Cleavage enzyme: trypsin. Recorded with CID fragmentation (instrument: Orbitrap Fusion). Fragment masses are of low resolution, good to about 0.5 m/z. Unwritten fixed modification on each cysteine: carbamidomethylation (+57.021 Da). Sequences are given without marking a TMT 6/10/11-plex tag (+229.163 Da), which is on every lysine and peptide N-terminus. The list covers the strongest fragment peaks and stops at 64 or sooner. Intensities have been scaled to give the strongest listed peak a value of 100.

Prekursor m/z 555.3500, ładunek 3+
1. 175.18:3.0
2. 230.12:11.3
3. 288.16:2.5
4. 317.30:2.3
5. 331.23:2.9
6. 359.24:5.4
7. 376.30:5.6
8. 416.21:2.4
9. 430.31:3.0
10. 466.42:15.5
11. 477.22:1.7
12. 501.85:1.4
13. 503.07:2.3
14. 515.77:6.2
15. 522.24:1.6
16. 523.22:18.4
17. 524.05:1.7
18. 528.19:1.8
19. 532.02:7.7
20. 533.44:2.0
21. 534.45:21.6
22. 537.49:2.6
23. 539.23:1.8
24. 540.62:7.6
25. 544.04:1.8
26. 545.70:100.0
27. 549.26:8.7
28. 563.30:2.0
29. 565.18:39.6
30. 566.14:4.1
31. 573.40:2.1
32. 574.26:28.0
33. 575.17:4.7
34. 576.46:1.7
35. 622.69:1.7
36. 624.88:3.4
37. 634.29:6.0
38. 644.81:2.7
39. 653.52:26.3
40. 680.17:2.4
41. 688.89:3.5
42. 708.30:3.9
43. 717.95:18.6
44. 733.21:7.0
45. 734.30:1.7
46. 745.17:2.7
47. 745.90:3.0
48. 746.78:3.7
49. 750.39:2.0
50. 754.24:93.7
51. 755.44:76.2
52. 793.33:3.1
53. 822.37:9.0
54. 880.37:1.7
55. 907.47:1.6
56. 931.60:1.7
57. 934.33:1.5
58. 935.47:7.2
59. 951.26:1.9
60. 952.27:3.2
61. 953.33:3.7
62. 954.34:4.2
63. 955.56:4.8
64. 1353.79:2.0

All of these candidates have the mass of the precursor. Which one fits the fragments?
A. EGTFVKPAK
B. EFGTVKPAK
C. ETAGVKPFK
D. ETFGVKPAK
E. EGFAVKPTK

E; EGFAVKPTK. Matches among the b and y ions: 8 for A, 6 for B, 6 for C, 5 for D and 16 for E.

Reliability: confident
Interpreted peaks: 230.12 y2-H2O++, 331.23 a1+, 376.30 y1+, 416.21 b2+, 466.42 y4++, 515.77 y5++, 545.70 b6++, 549.26 parent-H2O+++, 563.30 b3+, 574.26 y3+, 575.17 y3+ iso1, 624.88 y7++, 634.29 b4+, 653.52 y8++, 733.21 b5+, 734.30 b5+ iso1, 931.60 y4+